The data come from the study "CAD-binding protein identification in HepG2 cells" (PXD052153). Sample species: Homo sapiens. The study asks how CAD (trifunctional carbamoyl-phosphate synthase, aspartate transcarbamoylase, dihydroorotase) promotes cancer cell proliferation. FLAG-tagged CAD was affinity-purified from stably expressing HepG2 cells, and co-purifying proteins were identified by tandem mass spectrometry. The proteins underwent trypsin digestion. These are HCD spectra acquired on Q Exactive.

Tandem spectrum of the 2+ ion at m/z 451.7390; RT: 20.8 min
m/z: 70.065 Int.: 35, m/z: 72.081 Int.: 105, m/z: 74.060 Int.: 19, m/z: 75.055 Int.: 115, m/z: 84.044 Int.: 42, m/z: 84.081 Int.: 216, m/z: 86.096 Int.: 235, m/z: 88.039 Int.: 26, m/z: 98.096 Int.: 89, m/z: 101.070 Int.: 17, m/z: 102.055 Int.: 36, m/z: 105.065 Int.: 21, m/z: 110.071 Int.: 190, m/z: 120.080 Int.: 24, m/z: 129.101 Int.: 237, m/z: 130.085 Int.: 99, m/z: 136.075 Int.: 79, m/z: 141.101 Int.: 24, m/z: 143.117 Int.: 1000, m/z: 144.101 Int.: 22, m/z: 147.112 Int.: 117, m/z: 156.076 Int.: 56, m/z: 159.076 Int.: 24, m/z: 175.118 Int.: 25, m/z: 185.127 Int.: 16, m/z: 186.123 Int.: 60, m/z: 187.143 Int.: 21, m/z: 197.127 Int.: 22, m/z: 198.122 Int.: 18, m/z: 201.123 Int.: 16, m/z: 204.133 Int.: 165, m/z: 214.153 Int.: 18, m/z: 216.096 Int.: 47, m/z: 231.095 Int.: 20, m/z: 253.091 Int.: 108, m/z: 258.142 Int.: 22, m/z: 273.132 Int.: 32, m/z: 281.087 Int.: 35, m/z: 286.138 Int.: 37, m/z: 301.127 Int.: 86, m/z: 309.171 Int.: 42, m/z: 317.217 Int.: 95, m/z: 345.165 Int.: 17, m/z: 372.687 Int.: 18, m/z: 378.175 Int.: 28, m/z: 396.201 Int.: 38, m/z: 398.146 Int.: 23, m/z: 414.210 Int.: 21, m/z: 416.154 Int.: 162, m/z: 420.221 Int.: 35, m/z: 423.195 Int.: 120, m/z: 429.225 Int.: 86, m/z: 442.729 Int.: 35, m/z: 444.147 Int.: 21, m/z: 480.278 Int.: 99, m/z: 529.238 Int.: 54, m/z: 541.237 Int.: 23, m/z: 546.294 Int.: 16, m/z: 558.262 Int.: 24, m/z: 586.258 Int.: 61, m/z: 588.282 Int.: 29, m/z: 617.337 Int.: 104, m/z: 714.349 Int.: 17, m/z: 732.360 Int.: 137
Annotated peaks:
84.08	immonium K-NH3
86.10	immonium L/I
88.04	immonium D
110.07	immonium H
129.10	y1-H2O
130.09	y1-NH3
136.08	immonium Y
143.12	a1
147.11	y1
186.12	y2-H2O
204.13	y2
253.09	int. DH
258.14	a2
273.13	int. HY-CO
286.14	b2
301.13	int. HY
309.17	y5^2
317.22	y3
414.21	int. HYL
416.15	int. DHY
423.20	b3
442.73	precursor-H2O^2
480.28	y4
529.24	int. DHYL
558.26	a4
586.26	b4
617.34	y5
714.35	y6-H2O
732.36	y6
Proposed peptide: (cam)-IDHYLGK, 90%
Chemical formula: C41H63N11O12
Calculated monoisotopic mass: 901.4658 Da
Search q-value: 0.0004
Protein's organism: Homo sapiens